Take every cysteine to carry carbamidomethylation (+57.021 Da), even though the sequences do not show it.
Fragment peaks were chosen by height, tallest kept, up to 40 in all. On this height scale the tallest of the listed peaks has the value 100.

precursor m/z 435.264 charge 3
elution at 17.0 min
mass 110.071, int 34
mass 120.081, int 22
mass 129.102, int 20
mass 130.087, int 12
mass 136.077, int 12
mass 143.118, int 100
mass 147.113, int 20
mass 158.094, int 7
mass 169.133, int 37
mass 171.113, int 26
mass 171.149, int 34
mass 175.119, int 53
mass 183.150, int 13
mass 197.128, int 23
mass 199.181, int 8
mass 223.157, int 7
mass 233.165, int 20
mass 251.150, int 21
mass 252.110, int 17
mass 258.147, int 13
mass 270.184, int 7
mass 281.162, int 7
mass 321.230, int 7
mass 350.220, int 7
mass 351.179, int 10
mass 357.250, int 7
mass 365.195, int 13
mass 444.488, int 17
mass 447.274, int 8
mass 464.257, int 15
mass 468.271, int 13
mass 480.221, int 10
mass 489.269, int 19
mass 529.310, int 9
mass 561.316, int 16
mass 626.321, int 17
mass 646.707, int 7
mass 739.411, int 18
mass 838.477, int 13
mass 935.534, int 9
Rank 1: GLVVPVLHNVEK
Est. probability: 0.99
Modifications: none
Bonds covered: 8 of 11
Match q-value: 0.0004
Neutral mass: 1302.770 Da
Residues the ladder does not order: G1-L2, N9-E11
Peaks accounted for: immonium H (110.07), y1-H2O (129.10), y1-NH3 (130.09), a2 (143.12), y1 (147.11), internal-VP-CO (169.13), b2 (171.11), internal-VP (197.13), internal-LH-CO (223.16), internal-LH (251.15), internal-HN (252.11), y2-H2O (258.15), b3 (270.18), internal-VLH (350.22), internal-HNV (351.18), internal-LHN (365.20), internal-PVLH (447.27), y8++ (468.27), internal-HNVE (480.22), y4 (489.27), internal-PVLHN (561.32), y5 (626.32), y6 (739.41), y7 (838.48), y8 (935.53)

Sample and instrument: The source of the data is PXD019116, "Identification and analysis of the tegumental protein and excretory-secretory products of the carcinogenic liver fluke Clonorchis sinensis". Species in the dataset: Rattus norvegicus and Clonorchis sinensis. Proteins in urea lysis buffer were acetone precipitated, reduced, alkylated and trypsin digested, then desalted on Strata X SPE. NanoLC (EASY-nLC 1000, C18) coupled to an LTQ Orbitrap Elite, data-dependent top-20 HCD. Sample details: time: adult stage. The peptides result from digestion with trypsin. The instrument used was LTQ Orbitrap Elite.